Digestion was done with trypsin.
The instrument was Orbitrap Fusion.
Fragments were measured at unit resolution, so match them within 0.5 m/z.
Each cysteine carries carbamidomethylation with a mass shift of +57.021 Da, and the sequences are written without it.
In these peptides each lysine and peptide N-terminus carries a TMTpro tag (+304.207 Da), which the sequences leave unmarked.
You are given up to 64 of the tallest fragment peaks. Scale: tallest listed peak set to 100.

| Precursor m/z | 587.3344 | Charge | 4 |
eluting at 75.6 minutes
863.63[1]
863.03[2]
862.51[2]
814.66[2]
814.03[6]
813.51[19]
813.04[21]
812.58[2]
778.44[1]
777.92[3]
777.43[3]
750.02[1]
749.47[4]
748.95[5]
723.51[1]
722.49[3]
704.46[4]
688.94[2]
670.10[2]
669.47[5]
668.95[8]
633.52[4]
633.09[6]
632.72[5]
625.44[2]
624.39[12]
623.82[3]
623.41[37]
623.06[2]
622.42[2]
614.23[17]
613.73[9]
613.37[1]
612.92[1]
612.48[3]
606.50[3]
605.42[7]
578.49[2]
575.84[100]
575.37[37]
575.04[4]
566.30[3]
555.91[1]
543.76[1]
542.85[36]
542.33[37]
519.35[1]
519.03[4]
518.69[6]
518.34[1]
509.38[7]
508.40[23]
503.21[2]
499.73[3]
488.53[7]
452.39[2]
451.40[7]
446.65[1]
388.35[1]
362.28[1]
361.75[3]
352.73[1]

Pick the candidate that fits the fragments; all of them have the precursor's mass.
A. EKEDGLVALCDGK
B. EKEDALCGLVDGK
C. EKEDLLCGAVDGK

Answer: C (EKEDLLCGAVDGK).

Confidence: near certain
What each peak is:
451.40	y1
452.39	y1 13C
508.40	y2
509.38	y2 13C
605.42	y3-H2O
606.50	y3-H2O 13C
623.41	y3
668.95	b6²⁺
704.46	y4-H2O
722.49	y4
723.51	y4 13C
748.95	b7²⁺
777.43	b8²⁺
813.04	b9²⁺